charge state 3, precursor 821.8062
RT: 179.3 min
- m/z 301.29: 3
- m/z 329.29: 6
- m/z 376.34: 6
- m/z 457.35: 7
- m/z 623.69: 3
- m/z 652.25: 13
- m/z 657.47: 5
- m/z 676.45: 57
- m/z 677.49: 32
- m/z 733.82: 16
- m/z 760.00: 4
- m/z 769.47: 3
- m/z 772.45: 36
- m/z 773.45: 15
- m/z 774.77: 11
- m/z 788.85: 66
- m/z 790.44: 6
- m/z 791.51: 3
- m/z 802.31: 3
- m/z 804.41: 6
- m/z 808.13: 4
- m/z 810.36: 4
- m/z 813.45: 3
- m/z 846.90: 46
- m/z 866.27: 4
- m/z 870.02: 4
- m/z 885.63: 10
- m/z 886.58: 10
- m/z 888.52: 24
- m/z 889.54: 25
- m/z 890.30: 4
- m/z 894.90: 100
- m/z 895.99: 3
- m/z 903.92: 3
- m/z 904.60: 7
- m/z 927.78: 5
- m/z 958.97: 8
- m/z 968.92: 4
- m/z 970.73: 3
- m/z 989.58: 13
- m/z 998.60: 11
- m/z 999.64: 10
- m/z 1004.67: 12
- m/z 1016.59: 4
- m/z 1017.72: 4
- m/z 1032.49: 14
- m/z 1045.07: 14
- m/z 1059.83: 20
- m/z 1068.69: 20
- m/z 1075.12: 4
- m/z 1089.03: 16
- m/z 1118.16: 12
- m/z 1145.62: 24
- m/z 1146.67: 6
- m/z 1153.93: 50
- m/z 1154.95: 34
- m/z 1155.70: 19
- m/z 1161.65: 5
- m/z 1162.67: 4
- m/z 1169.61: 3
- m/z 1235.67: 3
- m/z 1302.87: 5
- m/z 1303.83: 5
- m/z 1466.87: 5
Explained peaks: 676.45 y6 | 888.52 y8 +PD | 623.69 y9 2+ +K[+229.1629] | 1302.87 y10 +G | 652.25 y10 2+ | 733.82 y11 2+ +Y | 846.90 y13 2+ +LL | 903.92 y14 2+ +D | 329.29 b1 +[+229.1629]-V | 457.35 b2 +Q | 657.47 b4 +AE | 772.45 b5 +D | 998.60 b7 +LL | 1161.65 b8 +Y | 788.85 b10 2+ +GK[+229.1629] | 894.90 b12 2+ +PD | 1032.49 b15 2+ +GAF | 1089.03 b16 2+ +L | 1145.62 b17 2+ +I | 301.29 a1 | 885.63 b6 or b12-H2O 2+ | 677.49 y6 13C | 773.45 b5 13C | 1162.67 b8 13C
Likeliest peptide: [+229.1629]-VQAEDLLYGK[+229.1629]PDGAFLIR 99%
Chemical formula: C108[13C]8H185N25[15N]2O31; Precursor error: +1.2 ppm; Intensity explained: 58%; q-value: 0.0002; From protein: Phosphatidylinositol 3-kinase regulatory subunit gamma (PIK3R3, Q92569); Location: 366-383; Precursor neutral mass: 2462.397 Da

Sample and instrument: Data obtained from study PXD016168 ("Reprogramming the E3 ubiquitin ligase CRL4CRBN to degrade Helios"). This one is from Homo sapiens. Conditions of this sample: run type: fraction series; strain: Jurkat; material: cells; health: T-cell acute lymphoblastic leukemia cell line; time: 4 hours; tmt channels: vehicle (DMSO) x3, ALV1 1 µM, ALV2 1 µM; fraction: 23. Protein digestion was performed with trypsin. Mass spectrometer: Orbitrap Fusion Lumos. Fragmentation method: CID. Fragment tolerance: 0.5 m/z.